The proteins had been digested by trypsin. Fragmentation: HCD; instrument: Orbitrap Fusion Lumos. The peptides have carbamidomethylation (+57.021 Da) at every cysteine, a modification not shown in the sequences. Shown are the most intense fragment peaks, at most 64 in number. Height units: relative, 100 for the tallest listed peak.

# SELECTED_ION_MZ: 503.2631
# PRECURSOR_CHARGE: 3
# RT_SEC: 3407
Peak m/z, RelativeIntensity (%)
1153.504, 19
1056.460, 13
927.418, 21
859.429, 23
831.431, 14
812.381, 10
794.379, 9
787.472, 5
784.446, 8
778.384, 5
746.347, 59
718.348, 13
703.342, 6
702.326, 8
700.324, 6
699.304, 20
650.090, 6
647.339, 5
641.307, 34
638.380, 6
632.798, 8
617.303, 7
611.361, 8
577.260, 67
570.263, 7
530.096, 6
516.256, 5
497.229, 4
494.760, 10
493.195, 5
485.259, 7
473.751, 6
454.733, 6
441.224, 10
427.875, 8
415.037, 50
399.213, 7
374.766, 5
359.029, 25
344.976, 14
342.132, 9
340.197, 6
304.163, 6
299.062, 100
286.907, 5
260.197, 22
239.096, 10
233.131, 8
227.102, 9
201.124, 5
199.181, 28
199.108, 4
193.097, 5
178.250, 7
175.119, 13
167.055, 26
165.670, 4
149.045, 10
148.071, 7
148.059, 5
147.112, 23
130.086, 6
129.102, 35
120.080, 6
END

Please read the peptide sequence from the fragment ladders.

The precursor at m/z 503.2631 with charge 3+ has a neutral mass of 1506.767 Da.

In the y series, reading runs from the C-terminus and begins at water plus a proton (19.018):
y1 175.119: +156.101 = R
y2 304.163: +129.044 = E
y3 441.224: +137.061 = H
y4 570.263: +129.039 = E
y5 699.304: +129.041 = E
y6 812.381: +113.077 = L/I
y7 927.418: +115.037 = D
y8 1056.460: +129.042 = E
y9 1153.504: +97.044 = P
Last y ion to MH+: 354.27 = a gap, left open

Combined: [354.27 Da]PEDLEEHER. These steps give only the mass of each gap. L is written for L/I.

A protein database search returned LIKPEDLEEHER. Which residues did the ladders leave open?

LIK weighs 354.263, for the gap of 354.27.
Calculated mass 1506.768 Da; observed 1506.767 Da.

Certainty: confident, 99%
Assignments: 175.119 y(1), 199.181 a(2), 304.163 y(2), 342.132 int PED, 427.875 y(10)+++, 441.224 y(3), 570.263 y(4), 577.260 y(9)++, 632.798 y(10)-NH3++, 641.307 y(10)++, 699.304 y(5), 794.379 y(6)-H2O, 812.381 y(6), 927.418 y(7), 1056.460 y(8), 1153.504 y(9)